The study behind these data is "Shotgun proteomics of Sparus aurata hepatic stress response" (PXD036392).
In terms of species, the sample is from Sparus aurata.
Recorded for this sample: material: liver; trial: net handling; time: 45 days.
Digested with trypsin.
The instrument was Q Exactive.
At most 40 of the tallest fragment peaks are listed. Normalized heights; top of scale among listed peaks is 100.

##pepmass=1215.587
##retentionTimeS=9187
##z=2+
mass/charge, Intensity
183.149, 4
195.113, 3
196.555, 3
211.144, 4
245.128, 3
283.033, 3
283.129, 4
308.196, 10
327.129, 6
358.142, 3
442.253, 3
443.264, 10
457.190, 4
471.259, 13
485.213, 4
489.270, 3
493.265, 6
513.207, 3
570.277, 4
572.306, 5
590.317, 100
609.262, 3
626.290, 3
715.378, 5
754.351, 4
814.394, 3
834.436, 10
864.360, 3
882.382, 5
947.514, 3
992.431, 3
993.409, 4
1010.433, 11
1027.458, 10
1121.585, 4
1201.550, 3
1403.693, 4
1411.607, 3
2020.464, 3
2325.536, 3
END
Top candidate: WSPDNWLQPTEELPFPPLYT (very likely, 90%)
Elemental formula: C117H160N24O33 | Cleavages seen: 6 of 19 | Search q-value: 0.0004 | Protein match: Phytanoyl-CoA dioxygenase domain-containing protein 1 (PHYHD1, A0A671W6S3) | Residues: 282-301 | Taxon: Sparus aurata | Termini: one end was not made by the enzyme | Order not shown by the fragments: W1-Q8, P9-E12, P14-F15, P17-L18, Y19-T20
Explained peaks: 283.129 (y(2)) | 493.265 (y(4)) | 590.317 (y(5)) | 834.436 (y(7)) | 947.514 (y(8)) | 1403.693 (y(12)) | 1027.458 (b(8)) | 572.306 (y(5)-H2O) | 882.382 (b(7)-NH3) | 1010.433 (b(8)-NH3) | 183.149 (internal LP-CO) | 195.113 (internal PP) | 211.144 (internal LP) | 245.128 (internal PF) | 308.196 (internal PPL) | 327.129 (internal PDN) | 457.190 (internal PTEE) | 471.259 (internal PPLY) | 513.207 (internal PDNW) | 570.277 (internal PTEEL) | 626.290 (internal PDNWL) | 715.378 (internal PFPPLY) | 754.351 (internal PDNWLQ)